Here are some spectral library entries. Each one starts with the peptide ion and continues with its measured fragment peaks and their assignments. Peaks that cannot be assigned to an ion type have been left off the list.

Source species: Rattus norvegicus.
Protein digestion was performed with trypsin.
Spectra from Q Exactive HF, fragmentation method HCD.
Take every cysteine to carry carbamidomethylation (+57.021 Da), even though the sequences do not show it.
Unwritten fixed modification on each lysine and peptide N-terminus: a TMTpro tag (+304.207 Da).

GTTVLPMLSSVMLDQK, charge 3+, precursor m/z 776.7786
m=1004.577;h=22 "b7"
m=938.530;h=11 "y5"
m=807.492;h=13 "y4"
m=694.407;h=24 "y3"
m=663.400;h=92 "b4"
m=645.389;h=11 "b4-H2O"
m=635.405;h=16 "a4"
m=579.379;h=26 "y2"
m=564.331;h=28 "b3"
m=562.352;h=19 "y2-NH3"
m=546.321;h=9 "b3-H2O"
m=451.320;h=100 "y1"
m=429.217;h=6 "internal PMLS"
m=342.185;h=21 "internal LPM"
m=305.214;h=29 "intact tag"
Est. probability: 99%